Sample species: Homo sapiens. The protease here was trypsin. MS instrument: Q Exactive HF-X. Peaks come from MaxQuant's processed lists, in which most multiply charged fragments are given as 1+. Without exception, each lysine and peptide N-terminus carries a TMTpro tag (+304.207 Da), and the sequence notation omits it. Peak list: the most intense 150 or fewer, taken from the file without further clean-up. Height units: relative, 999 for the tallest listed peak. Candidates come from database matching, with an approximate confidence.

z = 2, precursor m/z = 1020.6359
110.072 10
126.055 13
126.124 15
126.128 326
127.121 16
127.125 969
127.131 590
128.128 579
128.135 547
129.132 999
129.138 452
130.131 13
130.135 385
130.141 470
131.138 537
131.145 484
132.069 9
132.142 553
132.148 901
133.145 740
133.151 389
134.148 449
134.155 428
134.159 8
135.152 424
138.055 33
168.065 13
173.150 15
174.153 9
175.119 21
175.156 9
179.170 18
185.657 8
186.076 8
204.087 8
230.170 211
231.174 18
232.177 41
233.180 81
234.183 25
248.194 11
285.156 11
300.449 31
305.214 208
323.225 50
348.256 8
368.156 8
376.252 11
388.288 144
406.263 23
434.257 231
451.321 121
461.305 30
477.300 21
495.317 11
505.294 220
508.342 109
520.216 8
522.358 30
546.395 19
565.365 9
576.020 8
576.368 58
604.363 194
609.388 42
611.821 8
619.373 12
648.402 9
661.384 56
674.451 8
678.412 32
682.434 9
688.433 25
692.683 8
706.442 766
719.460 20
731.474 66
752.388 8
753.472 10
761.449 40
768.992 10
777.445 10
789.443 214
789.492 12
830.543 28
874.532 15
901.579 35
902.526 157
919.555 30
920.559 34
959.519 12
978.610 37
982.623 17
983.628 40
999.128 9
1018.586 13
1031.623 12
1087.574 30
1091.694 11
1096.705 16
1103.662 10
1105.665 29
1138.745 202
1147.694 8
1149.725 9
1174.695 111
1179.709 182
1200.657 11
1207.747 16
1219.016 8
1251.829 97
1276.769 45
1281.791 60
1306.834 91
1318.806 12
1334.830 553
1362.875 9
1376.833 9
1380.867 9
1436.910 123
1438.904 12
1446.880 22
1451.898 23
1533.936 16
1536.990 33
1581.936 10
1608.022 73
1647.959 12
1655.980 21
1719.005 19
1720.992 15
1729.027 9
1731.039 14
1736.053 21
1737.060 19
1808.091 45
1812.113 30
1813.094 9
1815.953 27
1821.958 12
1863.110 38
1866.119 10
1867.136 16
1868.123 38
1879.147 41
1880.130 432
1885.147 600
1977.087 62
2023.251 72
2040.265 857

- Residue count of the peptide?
  Residues: 11.

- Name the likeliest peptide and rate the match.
  EAVGQLKPTGK
Estimated confidence: very strong, 99%
Other candidates: none

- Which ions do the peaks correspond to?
  reporter ion 126.124; reporter ion 126.128; reporter ion 127.121; reporter ion 127.125; reporter ion 127.131; reporter ion 128.128; reporter ion 128.135; reporter ion 129.132; reporter ion 129.138; reporter ion 130.131; reporter ion 130.135; reporter ion 130.141; reporter ion 131.138; reporter ion 131.145; reporter ion 132.142; reporter ion 132.148; reporter ion 133.145; reporter ion 133.151; reporter ion 134.148; reporter ion 134.155; reporter ion 134.159; reporter ion 135.152; int VGQ 285.156; intact tag 305.214; a1 406.263; b1 434.257; y1 451.321; a2 477.300; b2 505.294; y2 508.342; int LK 546.395; a3 576.368; b3 604.363; y3 609.388; b4 661.384; int QLK 674.451; y4-H2O 688.433; y4 706.442; int GQLK 731.474; a5 761.449; b5 789.443; a6 874.532; b6 902.526; y5 1138.745; y6 1251.829; a7 1306.834; b7 1334.830; y8 1436.910; prec 2040.265